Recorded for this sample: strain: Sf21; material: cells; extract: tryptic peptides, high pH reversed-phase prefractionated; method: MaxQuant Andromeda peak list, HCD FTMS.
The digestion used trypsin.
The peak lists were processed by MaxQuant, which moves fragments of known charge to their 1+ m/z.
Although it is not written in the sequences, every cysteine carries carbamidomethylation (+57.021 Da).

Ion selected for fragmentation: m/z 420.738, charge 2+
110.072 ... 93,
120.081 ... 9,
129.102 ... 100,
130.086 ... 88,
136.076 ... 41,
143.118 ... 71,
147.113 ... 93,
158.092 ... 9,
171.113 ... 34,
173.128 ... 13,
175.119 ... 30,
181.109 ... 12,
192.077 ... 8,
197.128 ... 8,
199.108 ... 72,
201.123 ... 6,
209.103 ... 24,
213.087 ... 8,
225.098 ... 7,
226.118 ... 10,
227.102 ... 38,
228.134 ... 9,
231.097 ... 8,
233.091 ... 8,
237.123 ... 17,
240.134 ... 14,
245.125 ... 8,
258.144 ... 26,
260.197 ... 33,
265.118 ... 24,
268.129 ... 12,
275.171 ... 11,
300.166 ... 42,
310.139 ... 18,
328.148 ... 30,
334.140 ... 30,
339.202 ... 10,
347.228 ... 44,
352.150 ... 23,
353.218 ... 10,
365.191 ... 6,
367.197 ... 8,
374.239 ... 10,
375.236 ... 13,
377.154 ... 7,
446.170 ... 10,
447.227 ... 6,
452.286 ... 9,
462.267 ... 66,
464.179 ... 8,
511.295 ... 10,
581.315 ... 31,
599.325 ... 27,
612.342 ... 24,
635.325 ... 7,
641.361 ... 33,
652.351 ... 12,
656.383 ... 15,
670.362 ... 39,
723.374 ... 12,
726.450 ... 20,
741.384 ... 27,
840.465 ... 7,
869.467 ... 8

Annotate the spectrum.
175.12 → y1 +R
375.24 → y3 +LS
462.27 → y4 +S
599.33 → y5 +H
300.17 → y5^2
670.36 → y6 +A
171.11 → b2 +GL
158.09 → y1-NH3
245.13 → y2-NH3
581.32 → y5-H2O
652.35 → y6-H2O
143.12 → a2
840.47 → prec
110.07 → H immonium

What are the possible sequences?
1. GLAHSLSR [very high, 99%]

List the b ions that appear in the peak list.
b2.

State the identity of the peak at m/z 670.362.
m/z 670.362 is labelled y6, which refers to the last 6 residues (AHSLSR), charge 1+.

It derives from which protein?
Nucleolar protein 58 (SFRICE_027151, A0A2H1X0C1, Spodoptera frugiperda), residues 142 to 149; number of other genes with the same peptide: 2.